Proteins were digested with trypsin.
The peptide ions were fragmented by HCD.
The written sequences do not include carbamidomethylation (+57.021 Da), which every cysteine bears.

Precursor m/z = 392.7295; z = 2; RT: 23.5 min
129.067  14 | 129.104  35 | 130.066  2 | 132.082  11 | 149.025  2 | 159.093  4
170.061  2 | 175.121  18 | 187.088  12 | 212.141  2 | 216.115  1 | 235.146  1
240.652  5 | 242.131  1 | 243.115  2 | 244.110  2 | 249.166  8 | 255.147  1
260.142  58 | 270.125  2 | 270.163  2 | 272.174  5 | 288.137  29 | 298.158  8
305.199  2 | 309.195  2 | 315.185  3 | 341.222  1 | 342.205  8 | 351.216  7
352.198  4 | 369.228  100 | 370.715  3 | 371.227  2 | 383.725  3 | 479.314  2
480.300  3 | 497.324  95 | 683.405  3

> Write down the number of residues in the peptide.
The peptide has 6 residues.

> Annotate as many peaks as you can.
369.228 (y3), 497.324 (y4), 260.142 (a2), 288.137 (b2), 175.121 (y1), 249.166 (y4^2), 342.205 (y5^2), 351.216 (y3-H2O), 240.652 (y4-NH3^2), 272.174 (y2), 159.093 (W immonium), 352.198 (y3-NH3), 480.300 (y4-NH3), 683.405 (y5), 315.185 (internal WK), 383.725 (parent-H2O^2), 479.314 (y4-H2O), 270.125 (b2-H2O), 255.147 (y2-NH3)

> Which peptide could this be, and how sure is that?
TWKPPR (prob. 0.99)

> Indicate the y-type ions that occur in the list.
y1, y2, y3, y4 and y5.

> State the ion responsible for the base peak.
For m/z 369.228, the assignment is y3: the last 3 residues (PPR), charge 1+.